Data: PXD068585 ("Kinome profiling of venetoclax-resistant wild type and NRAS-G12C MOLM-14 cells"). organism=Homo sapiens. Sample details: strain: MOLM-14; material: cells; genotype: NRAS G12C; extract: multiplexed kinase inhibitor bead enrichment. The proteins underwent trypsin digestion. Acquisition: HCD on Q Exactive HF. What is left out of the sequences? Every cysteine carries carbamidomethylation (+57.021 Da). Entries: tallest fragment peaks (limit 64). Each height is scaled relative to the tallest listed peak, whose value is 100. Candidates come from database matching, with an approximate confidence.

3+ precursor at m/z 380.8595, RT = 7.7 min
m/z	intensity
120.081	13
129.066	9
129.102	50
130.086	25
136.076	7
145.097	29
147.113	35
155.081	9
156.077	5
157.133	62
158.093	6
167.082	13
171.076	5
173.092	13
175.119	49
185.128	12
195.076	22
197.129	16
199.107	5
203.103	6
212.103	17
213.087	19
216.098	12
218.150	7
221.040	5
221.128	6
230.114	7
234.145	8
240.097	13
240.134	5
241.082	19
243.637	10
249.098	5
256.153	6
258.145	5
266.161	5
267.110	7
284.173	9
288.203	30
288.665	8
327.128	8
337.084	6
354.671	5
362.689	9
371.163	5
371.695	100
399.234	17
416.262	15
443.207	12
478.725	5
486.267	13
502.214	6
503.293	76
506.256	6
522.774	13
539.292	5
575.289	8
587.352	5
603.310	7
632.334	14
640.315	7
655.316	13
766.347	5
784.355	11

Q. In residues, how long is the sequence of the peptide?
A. The peptide is 10 residues long.

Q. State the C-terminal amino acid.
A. Lysine, written K.

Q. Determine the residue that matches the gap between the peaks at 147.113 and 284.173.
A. The gap equals 137.060 and corresponds to histidine (H), which has a residue mass of 137.059.

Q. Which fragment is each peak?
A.
147.113 → y1 +K
284.173 → y2 +H
655.316 → y5 +DQQ
784.355 → y6 +E
443.207 → y7 2+ +T
478.725 → y8 2+ +A
185.128 → b2 +AI
129.102 → y1-H2O
130.086 → y1-NH3
266.161 → y2-H2O
766.347 → y6-H2O
157.133 → a2

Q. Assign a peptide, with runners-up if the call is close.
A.
1. AIATEDQQHK: high, 99%